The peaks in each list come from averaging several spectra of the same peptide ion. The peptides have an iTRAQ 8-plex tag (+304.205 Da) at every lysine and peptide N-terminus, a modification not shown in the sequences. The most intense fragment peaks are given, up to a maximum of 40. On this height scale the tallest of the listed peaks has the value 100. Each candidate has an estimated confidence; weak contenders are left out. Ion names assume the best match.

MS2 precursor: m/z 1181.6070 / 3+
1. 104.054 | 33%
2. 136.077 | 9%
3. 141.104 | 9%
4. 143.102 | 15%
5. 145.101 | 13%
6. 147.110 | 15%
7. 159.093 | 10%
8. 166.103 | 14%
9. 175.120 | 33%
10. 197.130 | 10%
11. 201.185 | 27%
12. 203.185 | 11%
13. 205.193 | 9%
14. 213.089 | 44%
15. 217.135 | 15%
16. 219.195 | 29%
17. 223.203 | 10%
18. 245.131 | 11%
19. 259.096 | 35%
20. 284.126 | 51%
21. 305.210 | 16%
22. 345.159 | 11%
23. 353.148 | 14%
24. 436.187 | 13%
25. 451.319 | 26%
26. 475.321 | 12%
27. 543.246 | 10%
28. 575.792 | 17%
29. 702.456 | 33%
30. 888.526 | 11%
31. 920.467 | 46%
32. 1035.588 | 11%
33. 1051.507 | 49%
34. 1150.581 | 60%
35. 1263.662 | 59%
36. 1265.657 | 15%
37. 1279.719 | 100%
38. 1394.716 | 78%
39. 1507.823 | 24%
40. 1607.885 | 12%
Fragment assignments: 175.120 y1 +R, 702.456 y6, 888.526 y8 +AD, 1035.588 y9 +F, 1279.719 y11 +PF, 1507.823 y13 +ID, 475.321 b2 +GI, 920.467 b6, 1051.507 b7 +M, 1150.581 b8 +V, 1263.662 b9 +L, 1394.716 b10 +M, 213.089 int. PD, 217.135 int. LM-CO, 245.131 int. LM, 284.126 int. PDA, 543.246 int. PDASTA, 104.054 M immonium, 305.210 whole tag
Best match: GINESDMVLMPDASTAVIDPFFADSTLIIR
Reliability: highly likely
Other possibilities: n/a
Mods: only the fixed ones
Formula: C150[13C]7H252N37[15N]O50S2
Bonds covered: 12 of 29
From protein: Glutamine synthetase (glnA, P0A9C5)
Residues: 60-89

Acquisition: Taxonomy: Escherichia coli. Fragmentation was carried out by HCD.